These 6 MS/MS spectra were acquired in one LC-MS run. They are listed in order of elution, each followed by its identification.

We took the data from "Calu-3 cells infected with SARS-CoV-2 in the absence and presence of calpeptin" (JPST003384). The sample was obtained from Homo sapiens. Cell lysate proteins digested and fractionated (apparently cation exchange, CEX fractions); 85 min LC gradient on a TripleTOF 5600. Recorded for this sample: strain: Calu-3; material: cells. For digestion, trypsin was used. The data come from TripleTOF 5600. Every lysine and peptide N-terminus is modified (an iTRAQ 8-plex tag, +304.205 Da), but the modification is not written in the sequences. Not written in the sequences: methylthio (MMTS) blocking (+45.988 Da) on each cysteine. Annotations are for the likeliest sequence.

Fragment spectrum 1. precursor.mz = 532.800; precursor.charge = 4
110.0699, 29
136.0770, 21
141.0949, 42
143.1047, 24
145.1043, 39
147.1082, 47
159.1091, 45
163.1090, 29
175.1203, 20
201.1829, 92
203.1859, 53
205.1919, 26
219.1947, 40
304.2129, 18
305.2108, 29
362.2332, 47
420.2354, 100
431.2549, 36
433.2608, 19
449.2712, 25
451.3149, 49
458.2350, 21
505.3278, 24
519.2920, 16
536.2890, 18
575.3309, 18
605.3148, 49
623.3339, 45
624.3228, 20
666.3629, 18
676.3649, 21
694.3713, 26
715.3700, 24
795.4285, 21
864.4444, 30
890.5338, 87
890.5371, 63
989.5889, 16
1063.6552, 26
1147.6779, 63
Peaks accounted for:
451.3149  y1
304.2129  y2++
890.5371  y5
989.5889  y6
1147.6779  y8
362.2332  b1
449.2712  b2
536.2890  b3
623.3339  b4
694.3713  b5
795.4285  b6
431.2549  b2-H2O
605.3148  b4-H2O
676.3649  b5-H2O
864.4444  b7-H2O
305.2108  tag ion
Likeliest peptide: GSSSATSVSAVPADRK (prob. 99%)
PTMs: only the fixed ones
Backbone bonds with an ion: 11 of 15
From protein: Zinc finger protein 185 (ZNF185, O15231)
Location: 372-387

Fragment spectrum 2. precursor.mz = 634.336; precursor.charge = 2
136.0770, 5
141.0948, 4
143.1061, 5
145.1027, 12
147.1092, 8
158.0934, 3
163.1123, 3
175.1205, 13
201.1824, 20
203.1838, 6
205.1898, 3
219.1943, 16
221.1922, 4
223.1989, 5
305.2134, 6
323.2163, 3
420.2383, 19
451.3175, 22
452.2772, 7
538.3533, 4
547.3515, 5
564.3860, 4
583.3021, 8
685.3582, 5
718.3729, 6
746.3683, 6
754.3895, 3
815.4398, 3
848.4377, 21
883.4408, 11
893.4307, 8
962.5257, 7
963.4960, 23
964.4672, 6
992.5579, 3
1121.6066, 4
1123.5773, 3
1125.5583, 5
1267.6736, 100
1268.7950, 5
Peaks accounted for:
175.1205  y1
685.3582  y5
848.4377  y6
420.2383  b1
583.3021  b2
746.3683  b3
893.4307  b4
158.0934  y1-NH3
718.3729  a3
136.0770  imm. Y
305.2134  tag ion
Likeliest peptide: DYYFVTR (prob. 98%)
PTMs: only the fixed ones
Backbone bonds with an ion: 5 of 6
From protein: Guanylate kinase (GUK1, Q16774)
Location: 52-58

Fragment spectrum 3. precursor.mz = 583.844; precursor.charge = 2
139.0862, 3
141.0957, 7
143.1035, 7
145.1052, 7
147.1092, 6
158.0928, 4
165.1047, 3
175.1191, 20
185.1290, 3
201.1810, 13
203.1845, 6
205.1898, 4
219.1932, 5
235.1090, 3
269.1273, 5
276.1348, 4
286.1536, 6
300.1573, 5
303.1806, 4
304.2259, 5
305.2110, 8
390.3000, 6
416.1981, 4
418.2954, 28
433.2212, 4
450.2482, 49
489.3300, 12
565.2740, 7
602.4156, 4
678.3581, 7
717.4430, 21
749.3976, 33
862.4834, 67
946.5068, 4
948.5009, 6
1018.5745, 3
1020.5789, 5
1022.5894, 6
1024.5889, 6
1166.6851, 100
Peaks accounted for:
175.1191  y1
303.1806  y2
450.2482  y3
565.2740  y4
678.3581  y5
749.3976  y6
418.2954  b1
489.3300  b2
602.4156  b3
717.4430  b4
158.0928  y1-NH3
286.1536  y2-NH3
433.2212  y3-NH3
390.3000  a1
1166.6851  precursor
185.1290  int(AL)
276.1348  int(FQ)
300.1573  int(ALD)
305.2110  tag ion
Likeliest peptide: IALDFQR (prob. 99%)
PTMs: only the fixed ones
Backbone bonds with an ion: 6 of 6
From protein: Galectin-3 (LGALS3, P17931)
Location: 145-151

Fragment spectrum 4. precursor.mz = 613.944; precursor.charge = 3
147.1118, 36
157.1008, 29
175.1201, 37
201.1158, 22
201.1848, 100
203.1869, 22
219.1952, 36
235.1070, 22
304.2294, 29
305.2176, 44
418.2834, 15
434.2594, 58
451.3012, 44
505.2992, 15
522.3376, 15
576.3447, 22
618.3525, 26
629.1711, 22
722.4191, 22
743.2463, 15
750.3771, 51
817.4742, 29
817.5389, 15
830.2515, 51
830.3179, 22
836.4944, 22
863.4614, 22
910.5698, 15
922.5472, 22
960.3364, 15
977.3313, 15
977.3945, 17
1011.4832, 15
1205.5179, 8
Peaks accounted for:
175.1201  y1
743.2463  y6
977.3313  y8
434.2594  b1
863.4614  b5
960.3364  y8-NH3
Likeliest peptide: ETTNIFSNCGCVR (prob. 90%)
PTMs: only the fixed ones
Backbone bonds with an ion: 4 of 12
From protein: Ataxin-10 (ATXN10, Q9UBB4)
Location: 346-358

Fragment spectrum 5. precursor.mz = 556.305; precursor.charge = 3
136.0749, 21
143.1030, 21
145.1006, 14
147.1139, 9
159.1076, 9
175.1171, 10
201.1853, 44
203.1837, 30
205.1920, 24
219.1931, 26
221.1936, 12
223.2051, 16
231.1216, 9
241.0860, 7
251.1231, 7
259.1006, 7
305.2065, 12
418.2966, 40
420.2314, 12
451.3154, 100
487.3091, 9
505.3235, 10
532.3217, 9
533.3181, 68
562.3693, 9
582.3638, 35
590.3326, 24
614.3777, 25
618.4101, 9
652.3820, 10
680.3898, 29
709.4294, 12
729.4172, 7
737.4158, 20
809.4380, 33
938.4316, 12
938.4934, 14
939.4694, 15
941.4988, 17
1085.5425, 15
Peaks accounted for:
451.3154  y1
582.3638  y2
729.4172  y3
418.2966  b1
533.3181  b2
680.3898  b3
809.4380  b4
938.4934  b5
1085.5425  b6
505.3235  a2
Likeliest peptide: LDFEEFMK (prob. 99%)
PTMs: only the fixed ones
Backbone bonds with an ion: 7 of 7
From protein: Mitochondrial adenyl nucleotide antiporter SLC25A24 (SLC25A24, Q6NUK1)
Location: 75-82

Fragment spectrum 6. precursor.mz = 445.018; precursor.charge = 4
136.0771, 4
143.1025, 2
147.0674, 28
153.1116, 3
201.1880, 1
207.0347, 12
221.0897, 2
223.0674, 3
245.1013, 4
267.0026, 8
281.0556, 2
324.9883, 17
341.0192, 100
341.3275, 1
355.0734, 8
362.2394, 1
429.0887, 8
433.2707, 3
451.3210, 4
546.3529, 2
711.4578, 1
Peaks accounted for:
451.3210  y1
711.4578  y3
433.2707  b1
546.3529  b2
136.0771  imm. Y
Likeliest peptide: QLYLPM[Oxidation]LFK (prob. 90%)
PTMs: oxidation on M6
Backbone bonds with an ion: 4 of 8
From protein: Exportin-1 (XPO1, O14980)
Location: 407-415